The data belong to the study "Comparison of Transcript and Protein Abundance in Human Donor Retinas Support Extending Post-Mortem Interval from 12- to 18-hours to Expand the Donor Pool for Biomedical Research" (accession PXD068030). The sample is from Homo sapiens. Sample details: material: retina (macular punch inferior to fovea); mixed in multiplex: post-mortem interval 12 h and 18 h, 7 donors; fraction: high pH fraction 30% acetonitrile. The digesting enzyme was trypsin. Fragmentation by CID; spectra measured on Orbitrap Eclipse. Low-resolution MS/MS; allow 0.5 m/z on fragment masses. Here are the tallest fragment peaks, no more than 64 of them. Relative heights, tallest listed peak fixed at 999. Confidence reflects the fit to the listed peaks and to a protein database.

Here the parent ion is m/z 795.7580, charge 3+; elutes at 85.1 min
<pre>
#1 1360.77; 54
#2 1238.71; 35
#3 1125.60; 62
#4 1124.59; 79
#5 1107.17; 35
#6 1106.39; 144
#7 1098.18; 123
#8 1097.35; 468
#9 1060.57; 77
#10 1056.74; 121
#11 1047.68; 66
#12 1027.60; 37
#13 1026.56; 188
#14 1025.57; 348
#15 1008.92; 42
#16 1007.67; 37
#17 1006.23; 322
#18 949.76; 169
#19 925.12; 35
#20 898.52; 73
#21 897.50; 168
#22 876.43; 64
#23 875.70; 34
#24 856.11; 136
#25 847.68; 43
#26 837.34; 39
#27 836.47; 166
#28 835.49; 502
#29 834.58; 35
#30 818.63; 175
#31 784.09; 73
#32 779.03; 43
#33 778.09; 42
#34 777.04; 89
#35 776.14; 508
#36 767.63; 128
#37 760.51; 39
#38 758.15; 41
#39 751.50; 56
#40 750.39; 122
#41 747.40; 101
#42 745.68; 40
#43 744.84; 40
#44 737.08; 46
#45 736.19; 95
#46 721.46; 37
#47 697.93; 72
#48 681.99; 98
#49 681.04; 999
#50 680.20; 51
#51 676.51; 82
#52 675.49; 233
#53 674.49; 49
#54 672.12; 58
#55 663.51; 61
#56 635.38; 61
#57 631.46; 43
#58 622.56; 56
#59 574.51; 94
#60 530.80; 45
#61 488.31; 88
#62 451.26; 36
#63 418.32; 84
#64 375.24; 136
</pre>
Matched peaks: 375.24 y3; 418.32 b1; 488.31 y4; 574.51 b8^2+; 631.46 b9^2+; 635.38 y5; 663.51 y11^2+; 675.49 b4; 676.51 b4 isotope; 681.04 b10^2+; 736.19 b11-H2O^2+; 744.84 b11^2+; 750.39 y6; 751.50 y6 isotope; 776.14 y13^2+; 818.63 b12^2+; 835.49 b5; 836.47 b5 isotope; 856.11 y14^2+; 897.50 y7; 898.52 y7 isotope; 949.76 b14^2+; 1006.23 b15^2+; 1025.57 y8; 1026.56 y8 isotope; 1047.68 b16-H2O^2+; 1056.74 b16^2+; 1060.57 b7; 1097.35 b17-H2O^2+; 1106.39 b17^2+; 1124.59 y9; 1125.60 y9 isotope; 1238.71 y10; 1360.77 b10
Candidates:
- (tmtpro)-LTGVC(cam)PQSNVQFDFLTVR	0.99
PTMs: a TMTpro tag on the N-terminus and carbamidomethylation on C5; Calculated monoisotopic mass: 2384.2483 Da; Precursor error: +1.6 ppm; Matched intensity: 78%; Taxon: Homo sapiens